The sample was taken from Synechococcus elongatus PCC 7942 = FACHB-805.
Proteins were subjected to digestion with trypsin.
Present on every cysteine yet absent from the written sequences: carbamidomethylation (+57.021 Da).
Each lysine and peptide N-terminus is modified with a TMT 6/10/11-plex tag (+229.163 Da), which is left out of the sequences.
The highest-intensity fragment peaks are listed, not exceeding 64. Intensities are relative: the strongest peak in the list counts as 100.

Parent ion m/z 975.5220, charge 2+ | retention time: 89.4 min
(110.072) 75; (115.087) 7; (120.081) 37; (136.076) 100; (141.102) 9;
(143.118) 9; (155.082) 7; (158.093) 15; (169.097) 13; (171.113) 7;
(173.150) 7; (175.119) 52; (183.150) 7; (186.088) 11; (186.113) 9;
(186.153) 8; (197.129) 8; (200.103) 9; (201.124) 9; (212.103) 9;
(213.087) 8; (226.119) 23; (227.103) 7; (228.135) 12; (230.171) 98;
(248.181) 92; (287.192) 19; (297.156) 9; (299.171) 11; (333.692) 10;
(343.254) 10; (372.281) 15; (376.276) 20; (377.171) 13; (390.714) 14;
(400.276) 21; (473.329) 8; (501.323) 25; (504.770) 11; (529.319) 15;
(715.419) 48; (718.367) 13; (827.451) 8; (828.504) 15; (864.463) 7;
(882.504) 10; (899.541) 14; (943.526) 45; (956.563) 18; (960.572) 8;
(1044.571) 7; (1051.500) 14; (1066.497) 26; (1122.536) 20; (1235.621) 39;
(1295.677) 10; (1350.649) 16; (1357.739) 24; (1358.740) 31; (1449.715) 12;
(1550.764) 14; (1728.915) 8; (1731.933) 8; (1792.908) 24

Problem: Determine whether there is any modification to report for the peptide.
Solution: No, there is none to report.

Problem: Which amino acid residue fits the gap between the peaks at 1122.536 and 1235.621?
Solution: A gap of 113.085 fits leucine or isoleucine (L/I), residue mass 113.084.

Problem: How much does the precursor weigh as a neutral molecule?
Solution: 1949.029 Da, found by subtracting 1.00728 from the m/z and multiplying the difference by 2.

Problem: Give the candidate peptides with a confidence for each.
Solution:
  GLTVDLAGFEAAMAAQR (firm, 99%)

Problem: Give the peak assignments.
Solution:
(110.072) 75 unassigned; (115.087) 7 unassigned; (120.081) 37 immonium F; (136.076) 100 unassigned; (141.102) 9 unassigned;
(143.118) 9 unassigned; (155.082) 7 unassigned; (158.093) 15 y1-17; (169.097) 13 unassigned; (171.113) 7 unassigned;
(173.150) 7 unassigned; (175.119) 52 y1; (183.150) 7 unassigned; (186.088) 11 unassigned; (186.113) 9 unassigned;
(186.153) 8 unassigned; (197.129) 8 unassigned; (200.103) 9 unassigned; (201.124) 9 unassigned; (212.103) 9 unassigned;
(213.087) 8 unassigned; (226.119) 23 unassigned; (227.103) 7 unassigned; (228.135) 12 unassigned; (230.171) 98 tag ion;
(248.181) 92 unassigned; (287.192) 19 b1; (297.156) 9 unassigned; (299.171) 11 unassigned; (333.692) 10 unassigned;
(343.254) 10 unassigned; (372.281) 15 a2; (376.276) 20 unassigned; (377.171) 13 unassigned; (390.714) 14 unassigned;
(400.276) 21 b2; (473.329) 8 a3; (501.323) 25 b3; (504.770) 11 unassigned; (529.319) 15 unassigned;
(715.419) 48 b5; (718.367) 13 y7; (827.451) 8 unassigned; (828.504) 15 b6; (864.463) 7 unassigned;
(882.504) 10 unassigned; (899.541) 14 b7; (943.526) 45 unassigned; (956.563) 18 b8; (960.572) 8 unassigned;
(1044.571) 7 unassigned; (1051.500) 14 y10; (1066.497) 26 unassigned; (1122.536) 20 y11; (1235.621) 39 y12;
(1295.677) 10 unassigned; (1350.649) 16 y13; (1357.739) 24 unassigned; (1358.740) 31 unassigned; (1449.715) 12 y14;
(1550.764) 14 y15; (1728.915) 8 unassigned; (1731.933) 8 unassigned; (1792.908) 24 unassigned

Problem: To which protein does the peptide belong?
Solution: Alanine--tRNA ligase (alaS, Q31PW3), residues 408 to 424; number of other genes with the same peptide: 1.